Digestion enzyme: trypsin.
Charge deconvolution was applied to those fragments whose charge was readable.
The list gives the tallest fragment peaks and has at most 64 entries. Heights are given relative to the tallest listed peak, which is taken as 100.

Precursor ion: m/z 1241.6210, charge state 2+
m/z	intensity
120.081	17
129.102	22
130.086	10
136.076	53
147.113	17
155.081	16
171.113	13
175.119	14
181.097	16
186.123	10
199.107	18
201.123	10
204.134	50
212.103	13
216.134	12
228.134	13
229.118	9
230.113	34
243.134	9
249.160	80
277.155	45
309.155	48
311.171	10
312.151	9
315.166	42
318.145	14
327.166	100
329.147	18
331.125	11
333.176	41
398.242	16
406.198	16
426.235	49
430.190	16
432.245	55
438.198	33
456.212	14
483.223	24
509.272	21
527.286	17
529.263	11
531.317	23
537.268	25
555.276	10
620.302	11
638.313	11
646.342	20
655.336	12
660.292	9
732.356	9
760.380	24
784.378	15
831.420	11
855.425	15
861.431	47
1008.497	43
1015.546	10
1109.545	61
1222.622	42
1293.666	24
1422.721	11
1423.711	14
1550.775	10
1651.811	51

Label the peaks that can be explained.
ion	m/z
y1 +K	147.113
y2 +G	204.134
y3 +E	333.176
y4 +V	432.245
y5 +V	531.317
y6 +D	646.342
y7 +N	760.380
y8 +T	861.431
y9 +F	1008.497
y10 +T	1109.545
y11 +L	1222.622
y12 +A	1293.666
y13 +E	1422.721
y14 +Q	1550.775
y15 +T	1651.811
b2 +YI	277.155
b3 +E	406.198
b6 +PTQ	732.356
b7 +V	831.420
y1-H2O	129.102
y1-NH3	130.086
y2-H2O	186.123
y3-H2O	315.166
a2	249.160
internal PT-CO	171.113
internal PT-H2O	181.097
internal PT	199.107
internal VT	201.123
internal TQ-H2O	212.103
internal QV	228.134
internal VE	229.118
internal TQ	230.113
internal IE	243.134
internal PTQ-H2O	309.155
internal PTQ	327.166
internal QEA	329.147
internal TND	331.125
internal PTQV	426.235
internal TQEA	430.190
internal EPTQ	456.212
internal PTQVT	527.286
internal PTQVTQ	655.336
Imm-F	120.081
Imm-Y	136.076

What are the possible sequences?
YIEPTQVTQEALTFTNDVVEGK (confidence 0.99)

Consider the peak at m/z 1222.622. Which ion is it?
The identity of the m/z 1222.622 peak is y11: the last 11 residues (LTFTNDVVEGK), charge 1+.

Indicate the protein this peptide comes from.
Tyrosine-protein phosphatase non-receptor type 23 (LOC118273550, A0A9R0EMW0, Spodoptera frugiperda), residues 295 to 316; number of other genes with the same peptide: 1.

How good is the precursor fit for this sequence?
The expected m/z is 1241.6210, making the error 0.0 ppm.